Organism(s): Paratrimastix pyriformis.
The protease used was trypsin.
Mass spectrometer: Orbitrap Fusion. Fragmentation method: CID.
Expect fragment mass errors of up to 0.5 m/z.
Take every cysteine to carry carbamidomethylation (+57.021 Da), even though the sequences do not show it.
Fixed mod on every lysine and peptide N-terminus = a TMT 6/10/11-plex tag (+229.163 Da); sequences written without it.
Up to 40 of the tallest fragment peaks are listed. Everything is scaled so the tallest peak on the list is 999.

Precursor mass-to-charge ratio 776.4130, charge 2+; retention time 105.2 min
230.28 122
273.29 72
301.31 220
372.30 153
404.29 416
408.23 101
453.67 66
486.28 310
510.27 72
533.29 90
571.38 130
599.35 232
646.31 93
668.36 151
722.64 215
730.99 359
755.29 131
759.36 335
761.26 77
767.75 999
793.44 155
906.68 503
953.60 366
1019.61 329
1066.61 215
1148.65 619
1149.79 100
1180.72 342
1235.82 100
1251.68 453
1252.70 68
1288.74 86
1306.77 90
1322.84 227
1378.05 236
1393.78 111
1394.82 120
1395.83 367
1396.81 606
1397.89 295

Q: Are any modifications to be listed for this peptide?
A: No, there is none to report.

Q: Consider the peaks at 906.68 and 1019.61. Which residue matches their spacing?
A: With a residue mass of 113.08, leucine or isoleucine (L/I) matches the gap of 112.93.

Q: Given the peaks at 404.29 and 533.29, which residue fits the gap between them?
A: The distance between the peaks is 129.00, which fits the residue mass of glutamate (E), 129.04.

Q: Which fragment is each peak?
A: y4 = 404.29; y5 = 533.29; y6 = 646.31; y7 = 793.44; y8 = 953.60; y9 = 1066.61; y10 = 1180.72; y11 = 1251.68; b1 = 301.31; b2 = 372.30; b3 = 486.28; b4 = 599.35; b5 = 759.36; b6 = 906.68; b7 = 1019.61; b8 = 1148.65; b9 = 1235.82; b10 = 1306.77; b10-H2O = 1288.74; a1 = 273.29; a4 = 571.38; precursor-H2O^2+ = 767.75; b8 iso1 = 1149.79; y11 iso1 = 1252.70

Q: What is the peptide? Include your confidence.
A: AANLCFLESAAR
Posterior probability: 99%

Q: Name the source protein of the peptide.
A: UDP-glucose 6-dehydrogenase (PAPYR_8989, A0ABQ8U9G9), residues 107 to 118.

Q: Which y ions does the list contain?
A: y4, y5, y6, y7, y8, y9, y10 and y11.

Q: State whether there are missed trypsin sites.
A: It has none.

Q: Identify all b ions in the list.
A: b1, b2, b3, b4, b5, b6, b7, b8, b9 and b10.